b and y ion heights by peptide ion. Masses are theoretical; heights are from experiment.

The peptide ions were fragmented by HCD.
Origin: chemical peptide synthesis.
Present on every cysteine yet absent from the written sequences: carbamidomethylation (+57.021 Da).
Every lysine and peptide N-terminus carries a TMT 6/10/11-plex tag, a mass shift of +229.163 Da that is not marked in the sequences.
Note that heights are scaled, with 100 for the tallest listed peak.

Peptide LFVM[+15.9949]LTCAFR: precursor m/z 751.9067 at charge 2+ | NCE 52
175.119 (72) = y1
322.187 (9) = y2
343.254 (100) = b1
393.224 (14) = y3
490.323 (80) = b2
553.255 (25) = y4
589.391 (42) = b3
654.303 (5) = y5
736.427 (3) = b4
767.387 (3) = y6

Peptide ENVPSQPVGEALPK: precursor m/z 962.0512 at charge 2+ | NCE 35
359.213 (10) = b1
376.276 (10) = y1
473.256 (38) = b2
473.328 (100) = y2
520.321 (2) = y8++
572.324 (67) = b3
586.413 (11) = y3
657.450 (9) = y4
669.377 (2) = b4
676.393 (3) = y11++
756.409 (7) = b5
786.492 (2) = y5
843.514 (13) = y6
884.468 (30) = b6
942.582 (2) = y7
1039.635 (27) = y8
1080.589 (6) = b8
1254.725 (2) = y10
1266.653 (6) = b10
1337.690 (10) = b11
1351.778 (25) = y11
1450.774 (12) = b12

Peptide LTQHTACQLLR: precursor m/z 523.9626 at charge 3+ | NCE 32
175.119 (32) = y1
288.203 (8) = y2
343.254 (8) = b1
345.192 (4) = y5++
355.213 (45) = b4++
401.287 (7) = y3
405.737 (47) = b5++
431.234 (1) = y7++
441.256 (7) = b6++
444.302 (16) = b2
499.764 (12) = y8++
521.271 (7) = b7++
529.346 (13) = y4
572.361 (100) = b3
585.300 (14) = b8++
614.317 (5) = y10++
641.842 (5) = b9++
689.376 (54) = y5
698.384 (6) = b10++
709.419 (12) = b4
760.413 (87) = y6
861.461 (75) = y7
998.520 (8) = y8

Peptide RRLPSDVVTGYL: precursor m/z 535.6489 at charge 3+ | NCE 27
132.102 (55) = y1
295.165 (17) = y2
453.234 (2) = y4
477.788 (16) = b6++
527.322 (6) = b7++
576.856 (13) = b8++
627.380 (9) = b9++
655.891 (100) = b10++
737.422 (64) = b11++

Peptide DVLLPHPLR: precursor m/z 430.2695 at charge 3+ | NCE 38
175.119 (38) = y1
193.132 (2) = y3++
261.661 (12) = y4++
288.203 (5) = y2
310.187 (5) = y5++
345.197 (32) = b1
385.256 (98) = y3
444.266 (94) = b2
522.315 (19) = y4
557.350 (100) = b3
619.367 (41) = y5
670.434 (37) = b4
732.452 (2) = y6

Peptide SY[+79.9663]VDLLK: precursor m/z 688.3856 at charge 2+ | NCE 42
317.202 (30) = b1
376.276 (100) = y1
489.360 (34) = y2
560.232 (20) = b2
602.444 (44) = y3
659.300 (14) = b3
717.471 (17) = y4
774.327 (88) = b4
816.539 (8) = y5
887.411 (28) = b5
1000.495 (14) = b6
1059.569 (2) = y6

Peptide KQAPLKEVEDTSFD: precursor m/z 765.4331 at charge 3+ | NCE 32
134.045 (6) = y1
281.113 (65) = y2
294.218 (21) = b1++
358.247 (53) = b2++
368.145 (6) = y3
393.766 (100) = b3++
442.292 (9) = b4++
498.834 (15) = b5++
587.428 (15) = b1
677.463 (24) = b6++
741.984 (38) = b7++
786.524 (18) = b3
791.518 (24) = b8++
856.040 (24) = b9++
913.553 (62) = b10++
964.077 (24) = b11++
996.661 (3) = b5
1007.593 (35) = b12++
1298.631 (3) = y9
1508.768 (6) = y11

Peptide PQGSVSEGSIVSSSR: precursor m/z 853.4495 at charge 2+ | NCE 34
175.119 (97) = y1
262.151 (18) = y2
327.223 (6) = b1
349.183 (21) = y3
436.215 (44) = y4
455.282 (100) = b2
512.303 (37) = b3
535.283 (25) = y5
599.335 (61) = b4
648.367 (11) = y6
698.403 (68) = b5
735.400 (10) = y7
785.435 (37) = b6
792.421 (100) = y8
914.478 (59) = b7
921.464 (16) = y9
971.500 (17) = b8
1008.496 (43) = y10
1058.532 (57) = b9
1107.564 (20) = y11
1171.616 (41) = b10
1251.618 (42) = y13
1270.684 (32) = b11
1357.716 (8) = b12
1379.676 (17) = y14
1444.748 (5) = b13
1531.780 (20) = b14

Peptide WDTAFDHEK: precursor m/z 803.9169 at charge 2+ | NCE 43
376.276 (100) = y1
416.250 (22) = b1
488.258 (6) = y6++
505.318 (39) = y2
531.276 (64) = b2
632.324 (24) = b3
642.377 (51) = y3
703.361 (18) = b4
757.404 (9) = y4
850.430 (7) = b5
904.473 (8) = y5
965.457 (37) = b6
975.510 (7) = y6
1076.557 (5) = y7
1231.558 (4) = b8

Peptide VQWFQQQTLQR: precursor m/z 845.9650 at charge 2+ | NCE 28
175.119 (44) = y1
303.178 (10) = y2
329.239 (100) = b1
416.262 (8) = y3
457.297 (66) = b2
517.309 (12) = y4
643.377 (29) = b3
645.368 (10) = y5
681.849 (1) = y10++
773.426 (13) = y6
790.445 (24) = b4
901.485 (18) = y7
918.503 (20) = b5
1046.562 (11) = b6
1048.553 (23) = y8
1174.621 (9) = b7
1234.633 (24) = y9
1275.668 (7) = b8
1362.691 (34) = y10
1388.752 (6) = b9
1516.811 (5) = b10

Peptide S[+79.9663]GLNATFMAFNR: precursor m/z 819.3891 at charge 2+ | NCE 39
175.119 (100) = y1
289.162 (18) = y2
397.169 (20) = b1
436.230 (21) = y3
479.234 (6) = y8++
507.267 (21) = y4
567.274 (11) = b3
638.308 (26) = y5
681.317 (19) = b4
752.354 (14) = b5
785.376 (24) = y6
886.424 (24) = y7
957.461 (27) = y8
1071.504 (31) = y9
1131.511 (4) = b8
1184.588 (10) = y10
1241.609 (29) = y11

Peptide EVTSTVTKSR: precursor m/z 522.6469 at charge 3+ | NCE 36
175.119 (100) = y1
359.213 (44) = b1
410.266 (11) = y5++
458.281 (37) = b2
504.306 (14) = y7++
554.830 (30) = y8++
559.329 (43) = b3
604.364 (71) = y9++
646.361 (42) = b4
652.895 (34) = b8++
696.411 (53) = b9++
720.457 (32) = y4
747.409 (84) = b5
819.525 (16) = y5
846.477 (20) = b6
1007.605 (27) = y7
1108.652 (49) = y8